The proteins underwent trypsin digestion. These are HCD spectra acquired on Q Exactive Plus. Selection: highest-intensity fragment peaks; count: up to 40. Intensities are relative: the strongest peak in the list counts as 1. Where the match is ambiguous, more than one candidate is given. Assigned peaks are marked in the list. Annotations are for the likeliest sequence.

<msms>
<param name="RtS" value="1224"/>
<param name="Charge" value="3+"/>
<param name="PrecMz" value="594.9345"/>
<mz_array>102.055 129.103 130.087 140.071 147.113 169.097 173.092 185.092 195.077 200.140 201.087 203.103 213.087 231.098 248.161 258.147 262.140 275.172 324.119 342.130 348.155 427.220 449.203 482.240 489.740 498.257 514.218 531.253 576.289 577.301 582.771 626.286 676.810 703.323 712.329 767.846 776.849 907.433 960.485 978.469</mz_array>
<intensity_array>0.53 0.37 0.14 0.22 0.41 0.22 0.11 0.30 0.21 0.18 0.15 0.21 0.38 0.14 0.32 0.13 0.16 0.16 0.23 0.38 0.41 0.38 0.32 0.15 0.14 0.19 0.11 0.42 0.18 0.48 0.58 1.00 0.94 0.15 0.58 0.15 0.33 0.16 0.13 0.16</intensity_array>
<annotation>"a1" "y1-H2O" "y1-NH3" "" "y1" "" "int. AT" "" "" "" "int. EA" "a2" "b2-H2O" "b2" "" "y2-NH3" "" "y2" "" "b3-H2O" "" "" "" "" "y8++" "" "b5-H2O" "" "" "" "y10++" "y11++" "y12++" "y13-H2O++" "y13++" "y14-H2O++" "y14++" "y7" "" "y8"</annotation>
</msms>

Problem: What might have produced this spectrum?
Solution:
#1 ETEATSGEASMREEQK | 99%